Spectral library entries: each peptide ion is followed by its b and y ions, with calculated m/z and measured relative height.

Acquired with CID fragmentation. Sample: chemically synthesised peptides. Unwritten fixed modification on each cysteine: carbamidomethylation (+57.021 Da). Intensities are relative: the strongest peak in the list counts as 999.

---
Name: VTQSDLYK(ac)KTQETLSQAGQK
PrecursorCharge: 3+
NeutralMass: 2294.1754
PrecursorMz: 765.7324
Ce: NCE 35
mz: [1463.738, 1334.695, 1206.636, 1190.601, 1105.589, 1098.561, 1089.553, 1075.042, 1048.037, 1011.013, 984.008, 982.502, 977.494, 961.495, 946.984, 940.492, 882.954, 839.438, 832.452, 826.436, 807.388, 782.896, 744.904, 732.372, 731.405, 667.851, 659.852, 644.325, 618.321, 603.822, 595.804, 553.298, 545.280, 531.289, 481.251, 416.214, 403.230, 332.193, 329.182, 275.171]
intensity: [10, 40, 50, 20, 70, 50, 90, 340, 300, 140, 340, 330, 200, 390, 190, 200, 420, 370, 370, 250, 80, 170, 310, 529, 260, 350, 230, 100, 999, 70, 20, 40, 50, 270, 30, 20, 130, 80, 10, 20]
annotation: ["b12", "b11", "b10", "y11", "b9", "y19++", "y10", "b19++", "y18++", "b18++", "y17++", "b17++", "b8", "y9", "b16++", "y16++", "b15++", "b14++", "y8", "y14++", "b7", "b13++", "y13++", "b12++", "y7", "b11++", "y12++", "b6", "y6", "b10++", "y11++", "b9++", "y10++", "y5", "y9++", "b4", "y4", "y3", "b3", "y2"]

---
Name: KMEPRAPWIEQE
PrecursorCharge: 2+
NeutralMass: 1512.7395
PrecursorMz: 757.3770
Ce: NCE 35
mz: [1385.652, 1254.611, 1238.635, 1125.569, 1109.592, 1028.516, 996.508, 872.415, 810.429, 801.378, 713.376, 704.325, 693.330, 683.850, 642.339, 627.809, 619.821, 563.288, 555.300, 518.246, 514.762, 498.758, 486.238, 405.162, 389.185, 276.119, 260.143]
intensity: [175, 175, 422, 793, 474, 258, 247, 165, 41, 124, 371, 155, 258, 999, 237, 175, 278, 82, 144, 51, 31, 51, 21, 41, 144, 41, 21]
annotation: ["y11", "y10", "b10", "y9", "b9", "y8", "b8", "y7", "b7", "y6", "b6", "y5", "y11++", "b11++", "b5", "y10++", "b10++", "y9++", "b9++", "y4", "y8++", "b8++", "b4", "y3", "b3", "y2", "b2"]

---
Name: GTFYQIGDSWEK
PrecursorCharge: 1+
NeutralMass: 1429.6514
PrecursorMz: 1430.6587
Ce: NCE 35
mz: [1373.637, 1284.553, 1272.589, 1155.510, 1125.521, 969.431, 962.458, 882.399, 834.399, 767.372, 721.315, 710.351, 664.294, 597.267, 549.267, 469.208, 462.235]
intensity: [20, 170, 290, 100, 400, 90, 140, 70, 819, 20, 999, 160, 260, 60, 879, 20, 70]
annotation: ["y11", "b11", "y10", "b10", "y9", "b9", "y8", "b8", "y7", "b7", "y6", "b6", "y5", "b5", "y4", "b4", "y3"]

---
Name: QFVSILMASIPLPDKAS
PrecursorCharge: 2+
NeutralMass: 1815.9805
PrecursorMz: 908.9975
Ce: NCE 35
mz: [1541.861, 1512.813, 1442.792, 1355.760, 1300.733, 1242.676, 1187.649, 1129.592, 1090.597, 998.552, 977.512, 927.515, 890.480, 856.476, 844.968, 840.483, 820.958, 819.443, 771.434, 727.398, 721.900, 688.403, 630.346, 575.319, 517.262, 499.779, 420.209, 375.203, 305.182, 276.134]
intensity: [40, 10, 70, 10, 110, 140, 10, 130, 100, 190, 80, 170, 190, 280, 40, 170, 70, 50, 20, 999, 20, 40, 30, 20, 539, 70, 10, 50, 30, 10]
annotation: ["y15", "b14", "y14", "y13", "b12", "y12", "b11", "y11", "b10", "y10", "b9", "y9", "b8", "b16++", "y16++", "y8", "b15++", "b7", "y15++", "y7", "y14++", "b6", "y6", "b5", "y5", "y10++", "y4", "b3", "y3", "b2"]

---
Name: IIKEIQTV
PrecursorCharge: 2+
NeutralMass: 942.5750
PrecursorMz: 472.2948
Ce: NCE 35
mz: [830.498, 826.503, 725.456, 717.414, 597.397, 589.319, 484.313, 460.277, 415.753, 413.755, 363.231, 359.211, 355.270, 347.193, 242.660, 227.175, 219.134]
intensity: [60, 210, 420, 999, 240, 90, 30, 20, 20, 250, 20, 10, 70, 160, 20, 330, 290]
annotation: ["y7", "b7", "b6", "y6", "b5", "y5", "b4", "y4", "y7++", "b7++", "b6++", "y6++", "b3", "y3", "b4++", "b2", "y2"]

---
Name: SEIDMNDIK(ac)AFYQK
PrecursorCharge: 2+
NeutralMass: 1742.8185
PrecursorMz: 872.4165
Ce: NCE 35
mz: [1597.720, 1527.751, 1469.662, 1414.667, 1306.598, 1299.640, 1168.600, 1159.530, 1088.493, 1054.557, 939.530, 918.387, 828.901, 826.446, 805.303, 799.364, 764.379, 707.837, 690.276, 656.340, 650.324, 585.303, 576.233, 445.193, 438.235, 330.166, 275.171]
intensity: [130, 40, 140, 320, 529, 210, 529, 340, 320, 360, 250, 220, 30, 929, 150, 20, 470, 40, 90, 999, 20, 669, 90, 90, 679, 40, 70]
annotation: ["b13", "y12", "b12", "y11", "b11", "y10", "y9", "b10", "b9", "y8", "y7", "b8", "y13++", "y6", "b7", "b13++", "y12++", "y11++", "b6", "y5", "y10++", "y4", "b5", "b4", "y3", "b3", "y2"]